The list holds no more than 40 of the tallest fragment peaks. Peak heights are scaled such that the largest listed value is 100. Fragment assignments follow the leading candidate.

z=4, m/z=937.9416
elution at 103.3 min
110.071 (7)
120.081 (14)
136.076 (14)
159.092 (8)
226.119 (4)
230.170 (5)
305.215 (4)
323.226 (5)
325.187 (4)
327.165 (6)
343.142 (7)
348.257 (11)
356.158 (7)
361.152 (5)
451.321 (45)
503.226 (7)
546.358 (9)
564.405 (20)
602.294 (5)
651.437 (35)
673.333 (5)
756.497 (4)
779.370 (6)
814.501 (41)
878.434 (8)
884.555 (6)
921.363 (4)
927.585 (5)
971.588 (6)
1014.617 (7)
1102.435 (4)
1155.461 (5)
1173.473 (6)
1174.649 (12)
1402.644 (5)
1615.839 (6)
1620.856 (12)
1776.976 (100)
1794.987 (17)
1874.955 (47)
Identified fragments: y1 451.32, y2 564.41, y3 651.44, y4 814.50, y5 927.59, y6 1014.62, y7 1174.65, b3 361.15, b9 1102.44, b10 1173.47, b3-H2O 343.14, b8-H2O 921.36, b10-H2O 1155.46, int(PSGN) 356.16, int(PSGNF) 503.23, int(PSGNFV) 602.29, F immonium 120.08, Y immonium 136.08, W immonium 159.09, tag ion 305.22
Best hit: SSWVM[+15.9949]TC[+57.0215]AYAPSGNFVAC[+57.0215]GGLDNIC[+57.0215]SIYSLK[+304.2071] (fairly high, 90%)
Mods: oxidation on M5, carbamidomethylation on C7, carbamidomethylation on C18, carbamidomethylation on C25 and a TMTpro tag on K31; Formula: C157[13C]7H251N39[15N]2O51S4; Monoisotopic mass: 3747.7366 Da; Precursor mass error: +0.2 ppm; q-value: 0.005; Measured neutral mass: 3747.737 Da

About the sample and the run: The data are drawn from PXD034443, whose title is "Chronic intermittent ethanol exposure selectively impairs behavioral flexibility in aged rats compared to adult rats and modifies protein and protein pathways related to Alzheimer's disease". The biological source of the sample is Rattus norvegicus. Recorded for this sample: material: hippocampus; time: young adult (8 weeks old at start); tmt mix: ethanol gavage and water gavage rats; fraction: 5. Protease for the digest: trypsin. Acquisition instrument: Q Exactive HF.